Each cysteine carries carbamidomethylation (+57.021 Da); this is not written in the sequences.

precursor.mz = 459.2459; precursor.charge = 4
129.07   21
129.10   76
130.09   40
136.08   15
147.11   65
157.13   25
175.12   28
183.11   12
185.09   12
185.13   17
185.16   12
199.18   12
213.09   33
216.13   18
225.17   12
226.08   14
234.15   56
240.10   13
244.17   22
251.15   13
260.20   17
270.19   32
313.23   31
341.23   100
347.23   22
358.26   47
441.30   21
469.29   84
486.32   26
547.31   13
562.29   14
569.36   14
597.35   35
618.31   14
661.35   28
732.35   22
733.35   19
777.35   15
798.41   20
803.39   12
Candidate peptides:
#1 RLAQQNPDLHNAELSK: firm, 99%
Elemental formula: C77H128N26O26; Theoretical neutral mass: 1832.9493 Da; Share of listed intensity explained: 70%; Observed mass: 1832.954 Da
Peak labels:
129.07   21 (unassigned)
129.10   76 (y1-H2O)
130.09   40 (y1-NH3)
136.08   15 (unassigned)
147.11   65 (y1)
157.13   25 (int LA-CO)
175.12   28 (unassigned)
183.11   12 (unassigned)
185.09   12 (int PD-CO)
185.13   17 (int LA)
185.16   12 (unassigned)
199.18   12 (unassigned)
213.09   33 (int PD)
216.13   18 (y2-H2O)
225.17   12 (unassigned)
226.08   14 (unassigned)
234.15   56 (y2)
240.10   13 (unassigned)
244.17   22 (unassigned)
251.15   13 (int LH)
260.20   17 (unassigned)
270.19   32 (b2)
313.23   31 (a3)
341.23   100 (b3)
347.23   22 (y3)
358.26   47 (unassigned)
441.30   21 (a4)
469.29   84 (b4)
486.32   26 (unassigned)
547.31   13 (y5)
562.29   14 (y10++)
569.36   14 (a5)
597.35   35 (b5)
618.31   14 (unassigned)
661.35   28 (y6)
732.35   22 (unassigned)
733.35   19 (unassigned)
777.35   15 (unassigned)
798.41   20 (y7)
803.39   12 (unassigned)

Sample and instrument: The specimen is from Homo sapiens. Sample conditions: material: cell line; strain: COV318. The protease used was trypsin. Which fragmentation method? HCD.